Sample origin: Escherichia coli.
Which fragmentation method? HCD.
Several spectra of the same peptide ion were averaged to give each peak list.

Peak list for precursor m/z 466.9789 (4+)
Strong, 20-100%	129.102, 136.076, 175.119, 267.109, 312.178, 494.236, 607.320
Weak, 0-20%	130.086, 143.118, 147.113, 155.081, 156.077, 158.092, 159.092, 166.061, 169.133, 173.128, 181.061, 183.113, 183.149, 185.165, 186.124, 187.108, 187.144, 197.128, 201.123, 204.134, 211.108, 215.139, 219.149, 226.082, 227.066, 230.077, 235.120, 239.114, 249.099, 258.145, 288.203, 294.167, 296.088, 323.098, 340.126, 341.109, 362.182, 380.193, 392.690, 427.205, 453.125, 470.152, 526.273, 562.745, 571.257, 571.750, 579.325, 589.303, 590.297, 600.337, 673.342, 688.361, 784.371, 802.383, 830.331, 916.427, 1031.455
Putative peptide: HELNIVQN(deam)NEFVDHR
Confidence: strong, 90%
Lower-ranked matches: HELNIVQNN(deam)EFVDHR - very weak, 10%
The doubt is over which residue is modified.
Mods: deamidation on N8
Molecular formula: C80H121N25O27
Calculated mass: 1863.8864 Da
Backbone bonds with an ion: 12 of 14
Protein match: Formyltetrahydrofolate deformylase (purU, P37051)
Organism: Escherichia coli
What each peak is for the first candidate: 312.178 [y2] | 494.236 [b4] | 175.119 [y1] | 607.320 [b5] | 267.109 [b2] | 526.273 [y4] | 673.342 [y5] | 571.750 [y9-NH3²⁺] | 427.205 [y3] | 579.325 [a5] | 362.182 [b3-H2O] | 380.193 [b3] | 158.092 [y1-NH3] | 571.257 [y9-H2O²⁺] | 1031.455 [y8] | 802.383 [y6] | 249.099 [b2-H2O] | 239.114 [a2] | 230.077 [N(deam)N internal] | 916.427 [y7] | 294.167 [y2-H2O] | 590.297 [b5-NH3] | 784.371 [y6-H2O] | 392.690 [y6-H2O²⁺]